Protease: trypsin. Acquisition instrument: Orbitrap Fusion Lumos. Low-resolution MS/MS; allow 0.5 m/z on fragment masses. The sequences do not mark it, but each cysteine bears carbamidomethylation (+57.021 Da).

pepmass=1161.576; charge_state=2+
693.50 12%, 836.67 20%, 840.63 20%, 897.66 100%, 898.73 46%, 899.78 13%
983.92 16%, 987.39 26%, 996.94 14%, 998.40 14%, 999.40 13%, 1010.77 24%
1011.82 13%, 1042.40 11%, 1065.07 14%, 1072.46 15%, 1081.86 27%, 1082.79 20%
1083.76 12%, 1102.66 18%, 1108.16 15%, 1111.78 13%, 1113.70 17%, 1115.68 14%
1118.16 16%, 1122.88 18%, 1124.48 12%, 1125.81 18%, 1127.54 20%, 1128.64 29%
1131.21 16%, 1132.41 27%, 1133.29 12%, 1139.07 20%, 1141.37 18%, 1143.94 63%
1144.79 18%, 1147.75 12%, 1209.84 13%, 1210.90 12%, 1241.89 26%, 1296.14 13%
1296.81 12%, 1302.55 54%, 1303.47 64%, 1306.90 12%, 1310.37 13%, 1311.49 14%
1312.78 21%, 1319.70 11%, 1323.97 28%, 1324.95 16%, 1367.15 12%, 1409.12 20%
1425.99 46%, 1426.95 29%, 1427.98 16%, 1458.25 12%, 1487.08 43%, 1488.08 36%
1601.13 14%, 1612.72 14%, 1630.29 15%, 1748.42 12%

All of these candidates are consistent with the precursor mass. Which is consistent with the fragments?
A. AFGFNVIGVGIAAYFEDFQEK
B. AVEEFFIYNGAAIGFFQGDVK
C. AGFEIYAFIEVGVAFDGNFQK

Pick B, AVEEFFIYNGAAIGFFQGDVK. b and y ions matched: 1 for A, 16 for B and 5 for C.

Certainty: very strong
Annotated peaks: 693.50 -> y(6); 840.63 -> y(7); 897.66 -> y(8); 1010.77 -> y(9); 1081.86 -> y(10); 1209.84 -> y(12); 1323.97 -> y(13); 1487.08 -> y(14); 836.67 -> b(7); 1113.70 -> b(9); 1241.89 -> b(11); 1312.78 -> b(12); 1425.99 -> b(13); 1306.90 -> y(13)-NH3; 898.73 -> y(8) M+1; 1011.82 -> y(9) M+1; 1082.79 -> y(10) M+1; 1324.95 -> y(13) M+1; 1426.95 -> b(13) M+1; 1488.08 -> y(14) M+1